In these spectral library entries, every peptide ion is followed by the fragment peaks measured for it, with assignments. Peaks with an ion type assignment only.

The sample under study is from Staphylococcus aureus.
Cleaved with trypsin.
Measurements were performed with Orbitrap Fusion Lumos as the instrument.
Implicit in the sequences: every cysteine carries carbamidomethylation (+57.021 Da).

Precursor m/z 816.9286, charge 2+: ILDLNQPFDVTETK
129.102|28 "y(1)-H2O"
147.113|22 "y(1)"
183.113|26 "VT-H2O internal"
199.180|187 "a(2)"
201.122|69 "VT internal"
227.175|98 "b(2)"
228.134|33 "LN internal"
229.117|48 "LD internal"
230.149|17 "y(2)-H2O"
243.108|46 "NQ internal"
248.159|67 "y(2)"
342.202|360 "b(3)"
356.192|46 "LNQ internal"
359.192|25 "y(3)-H2O"
360.155|62 "PFD internal"
377.202|22 "y(3)"
456.244|44 "LDLN internal"
459.224|55 "PFDV internal"
478.250|141 "y(4)"
552.300|23 "b(5)-NH3"
577.320|89 "y(5)"
689.312|76 "PFDVTE internal"
692.347|116 "y(6)"
697.389|34 "b(6)"
839.420|41 "y(7)"
918.459|53 "y(8)-H2O"
936.466|999 "y(8)"
1046.513|60 "y(9)-H2O"
1047.500|202 "y(9)-NH3"
1064.523|30 "y(9)"
1161.549|83 "y(10)-NH3"
1178.570|251 "y(10)"
1291.648|60 "y(11)"
1389.667|42 "y(12)-NH3"
1406.680|238 "y(12)"
Certainty: confident

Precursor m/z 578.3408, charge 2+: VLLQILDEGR
185.164|357 "a(2)"
201.124|32 "LD-CO internal"
213.159|385 "b(2)"
227.176|33 "LL internal"
229.118|42 "LD internal"
232.140|72 "y(2)"
242.149|222 "LQ internal"
326.243|76 "b(3)"
343.170|44 "y(3)-H2O"
355.233|107 "LLQ internal"
361.183|242 "y(3)"
406.713|67 "y(7)-H2O^2+"
454.302|61 "b(4)"
476.209|127 "y(4)"
589.293|495 "y(5)"
702.378|945 "y(6)"
812.427|106 "y(7)-H2O"
813.413|255 "y(7)-NH3"
830.438|699 "y(7)"
943.521|999 "y(8)"
1056.610|97 "y(9)"
Certainty: confident